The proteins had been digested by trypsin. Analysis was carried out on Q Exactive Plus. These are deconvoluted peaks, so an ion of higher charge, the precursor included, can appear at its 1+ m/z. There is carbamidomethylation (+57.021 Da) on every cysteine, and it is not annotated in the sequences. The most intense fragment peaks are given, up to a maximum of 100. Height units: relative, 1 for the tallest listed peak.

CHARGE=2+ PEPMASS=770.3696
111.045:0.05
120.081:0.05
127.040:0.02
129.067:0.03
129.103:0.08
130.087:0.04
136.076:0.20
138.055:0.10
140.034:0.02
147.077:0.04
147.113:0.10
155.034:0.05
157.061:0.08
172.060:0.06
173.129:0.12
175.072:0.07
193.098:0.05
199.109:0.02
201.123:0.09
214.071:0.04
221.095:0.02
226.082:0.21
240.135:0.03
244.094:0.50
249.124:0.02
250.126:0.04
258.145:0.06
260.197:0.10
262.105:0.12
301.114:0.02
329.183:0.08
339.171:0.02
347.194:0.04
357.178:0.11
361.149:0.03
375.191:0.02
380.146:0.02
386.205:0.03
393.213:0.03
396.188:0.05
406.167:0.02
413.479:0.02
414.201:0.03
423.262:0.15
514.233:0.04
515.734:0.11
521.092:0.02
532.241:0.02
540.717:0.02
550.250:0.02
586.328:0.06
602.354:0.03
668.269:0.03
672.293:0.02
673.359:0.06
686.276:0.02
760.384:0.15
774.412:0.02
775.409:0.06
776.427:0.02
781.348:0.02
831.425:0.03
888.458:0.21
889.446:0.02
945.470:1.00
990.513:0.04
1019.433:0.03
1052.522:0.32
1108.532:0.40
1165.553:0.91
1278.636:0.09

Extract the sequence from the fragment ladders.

Given a precursor m/z of 770.3696 and a charge of 2+, the neutral mass equals 1538.725 Da.

y-ion series, C-terminus onward, starting at 19.018 (water plus a proton):
y1 147.113: +128.095 = K
y2 260.197: +113.084 = L/I
y3 423.262: +163.065 = Y
y4 586.328: +163.066 = Y
y5 673.359: +87.031 = S
y6 760.384: +87.025 = S
y7 831.425: +71.041 = A
y8 888.458: +57.033 = G
y9 945.470: +57.012 = G
y10 1108.532: +163.062 = Y
y11 1165.553: +57.021 = G
y12 1278.636: +113.083 = L/I
Intact peptide (MH+) less the final y ion: 261.10 = perhaps C(+57.02) + T, or F + N, or M(+15.99) + N (order unknown)

From a start of one proton (1.007), the b ions read from the N-terminal end:
b2 175.072: +174.065 = a gap consistent with S + S
b3 262.105: +87.033 = S
b4 375.191: +113.086 = L/I

That gives <gap 174.065>SLGYGGASSYYLK; these steps do not settle the rest. Leu and Ile weigh the same, so both are written L.

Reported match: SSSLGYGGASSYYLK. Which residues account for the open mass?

SS weighs 174.064, for the gap of 174.065.
The peptide's calculated mass is 1538.725 Da.

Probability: 0.99
Peaks accounted for: y1 at 147.113; y2 at 260.197; y3 at 423.262; y4 at 586.328; y5 at 673.359; y6 at 760.384; y7 at 831.425; y8 at 888.458; y9 at 945.470; y10 at 1108.532; y11 at 1165.553; y12 at 1278.636; b2 at 175.072; b3 at 262.105; b4 at 375.191; y1-H2O at 129.103; y1-NH3 at 130.087; b2-H2O at 157.061; b3-H2O at 244.094; b4-H2O at 357.178; b5-H2O at 414.201; a2 at 147.077; a4 at 347.194; internal-GA at 129.067; internal-SL-CO at 173.129; internal-GY-CO at 193.098; internal-SL at 201.123; internal-GY at 221.095; internal-SLG-H2O at 240.135; internal-SLG at 258.145; immonium Y at 136.076